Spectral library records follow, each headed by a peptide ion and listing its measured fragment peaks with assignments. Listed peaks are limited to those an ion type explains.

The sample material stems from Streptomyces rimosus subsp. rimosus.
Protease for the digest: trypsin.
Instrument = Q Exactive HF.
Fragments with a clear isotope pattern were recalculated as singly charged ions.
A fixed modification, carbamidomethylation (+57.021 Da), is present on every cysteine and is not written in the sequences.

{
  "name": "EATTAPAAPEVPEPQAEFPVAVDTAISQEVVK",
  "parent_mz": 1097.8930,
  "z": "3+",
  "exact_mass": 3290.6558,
  "x": [226.119, 227.103, 240.134, 246.181, 268.166, 284.124, 297.156, 326.170, 345.250, 355.161, 367.234, 369.177, 385.173, 426.199, 444.208, 452.214, 456.209, 458.225, 466.231, 474.221, 474.292, 523.253, 552.266, 565.298, 573.267, 602.353, 624.299, 642.309, 652.294, 685.355, 689.384, 695.337, 713.347, 801.940, 802.466, 873.507, 974.554, 1020.500, 1038.511, 1089.579, 1188.648, 1259.685, 1264.607, 1358.753, 1455.809, 1602.874, 1731.920, 1802.955, 1836.880, 2028.062, 2254.164, 2353.226],
  "intensity": [8, 7, 4, 3, 8, 3, 6, 9, 2, 2, 3, 6, 5, 15, 2, 6, 13, 2, 7, 10, 3, 11, 9, 16, 8, 3, 8, 4, 14, 3, 17, 22, 19, 3, 13, 7, 11, 5, 10, 25, 20, 24, 5, 8, 100, 17, 7, 6, 2, 13, 19, 2],
  "ion": ["int. PQ", "int. PE", "int. APA", "y2", "int. PVA", "b3-H2O", "int. PQA", "int. PEV", "y3", "int. EPQ", "int. PVAV", "int. AAPE", "b4-H2O", "int. EPQA", "int. SQEV", "int. PEPQ", "b5-H2O", "int. ISQE", "int. PAAPE", "b5", "y4", "int. PEPQA", "int. PEVPE", "int. PAAPEV", "int. PQAEF", "y5", "b7-H2O", "b7", "int. PEPQAE", "a8", "y6", "b8-H2O", "b8", "y15²⁺", "y7", "y8", "y9", "b11-H2O", "b11", "y10", "y11", "y12", "b13", "y13", "y14", "y15", "y16", "y17", "b18", "y19", "y21", "y22"]
}
ID confidence: very strong, 99%

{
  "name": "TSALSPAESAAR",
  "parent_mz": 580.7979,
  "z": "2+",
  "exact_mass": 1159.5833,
  "x": [86.096, 102.055, 112.087, 158.092, 171.075, 175.119, 189.086, 229.130, 242.113, 260.123, 317.193, 351.181, 404.219, 701.353, 788.386],
  "intensity": [54, 6, 8, 12, 17, 100, 7, 7, 28, 14, 40, 6, 7, 63, 47],
  "ion": ["imm. L/I", "imm. E", "imm. R-NH3", "y1-NH3", "b2-H2O", "y1", "b2", "y2-NH3", "b3-H2O", "b3", "y3", "y7²⁺", "y4", "y7", "y8"]
}
ID confidence: very strong, 99%